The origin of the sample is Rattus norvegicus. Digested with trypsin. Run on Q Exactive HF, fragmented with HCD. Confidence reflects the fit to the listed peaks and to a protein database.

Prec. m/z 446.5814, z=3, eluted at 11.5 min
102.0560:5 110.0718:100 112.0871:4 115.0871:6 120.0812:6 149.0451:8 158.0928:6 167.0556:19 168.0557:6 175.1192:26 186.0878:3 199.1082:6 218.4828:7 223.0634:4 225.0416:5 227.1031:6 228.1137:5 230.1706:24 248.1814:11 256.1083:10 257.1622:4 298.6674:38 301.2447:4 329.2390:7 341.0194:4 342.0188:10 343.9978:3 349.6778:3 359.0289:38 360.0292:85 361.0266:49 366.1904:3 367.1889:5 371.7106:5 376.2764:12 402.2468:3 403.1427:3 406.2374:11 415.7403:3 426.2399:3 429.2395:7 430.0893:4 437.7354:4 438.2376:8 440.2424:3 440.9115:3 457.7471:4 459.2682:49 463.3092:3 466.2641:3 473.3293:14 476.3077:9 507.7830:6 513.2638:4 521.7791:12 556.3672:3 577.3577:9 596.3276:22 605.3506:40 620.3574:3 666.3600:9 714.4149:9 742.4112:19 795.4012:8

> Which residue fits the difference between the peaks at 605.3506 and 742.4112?
It works out to 137.0606, which fits histidine (H) (residue mass 137.0589).

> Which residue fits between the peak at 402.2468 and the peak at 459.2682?
The separation is 57.0214, consistent with glycine (G) at residue mass 57.0215.

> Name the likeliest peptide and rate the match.
- [TMT6plex]-VFEHHGQVR - 99%

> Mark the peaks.
175.1192,y1
402.2468,y3
459.2682,y4
596.3276,y5
298.6674,y5++
329.2390,b1
476.3077,b2
605.3506,b3
742.4112,b4
371.7106,b4++
440.2424,b5++
158.0928,y1-NH3
257.1622,y2-NH3
301.2447,a1
577.3577,a3
714.4149,a4
186.0878,internal GQ
102.0560,immonium E
110.0718,immonium H
112.0871,immonium R-NH3
120.0812,immonium F
230.1706,cleaved tag

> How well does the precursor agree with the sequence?
From the calculated m/z, 446.5807, an error of +1.5 ppm follows.

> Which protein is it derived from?
General transcription factor IIH subunit 2 (Gtf2h2, A0JN27), residues 46 to 54 (shared; other genes: 1).